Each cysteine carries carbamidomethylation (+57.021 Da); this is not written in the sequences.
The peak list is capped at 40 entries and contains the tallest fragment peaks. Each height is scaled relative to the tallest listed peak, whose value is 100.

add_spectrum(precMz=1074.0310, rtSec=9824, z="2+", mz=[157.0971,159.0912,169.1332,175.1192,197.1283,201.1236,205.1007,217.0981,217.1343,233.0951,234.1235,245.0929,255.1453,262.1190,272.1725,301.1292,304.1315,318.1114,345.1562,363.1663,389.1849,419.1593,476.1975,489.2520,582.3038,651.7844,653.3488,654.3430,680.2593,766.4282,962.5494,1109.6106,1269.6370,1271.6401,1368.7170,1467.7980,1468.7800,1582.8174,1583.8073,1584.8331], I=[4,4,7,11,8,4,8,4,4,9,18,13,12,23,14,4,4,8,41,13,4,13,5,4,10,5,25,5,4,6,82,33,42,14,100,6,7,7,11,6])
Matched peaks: y1 +R 175.1192; y2 +P 272.1725; y4 +YF 582.3038; y5 +A 653.3488; y6 +I 766.4282; y8 +PV 962.5494; y9 +F 1109.6106; y10 +C 1269.6370; y11 +V 1368.7170; y12 +V 1467.7980; y13 +D 1582.8174; b2 +NF 262.1190; b3 +T 363.1663; y2-NH3 255.1453; b2-NH3 245.0929; b3-H2O 345.1562; b4-H2O 476.1975; a2 234.1235; internal-PV-CO 169.1332; internal-PV 197.1283; internal-TM-CO 205.1007; internal-TM 233.0951; internal-TMA 304.1315; internal-MAD 318.1114; internal-TMAD 419.1593; y13 iso1 1583.8073
Candidate peptides: {"NFTMADVVCFPVIAYFPR": "99%"}
Bonds covered: 13 of 17
Neutral mass: 2146.047 Da

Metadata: Experimental condition: organism: Carassius carassius. Digestion of the proteins employed trypsin. The mass spectrometer used for acquisition was Q Exactive.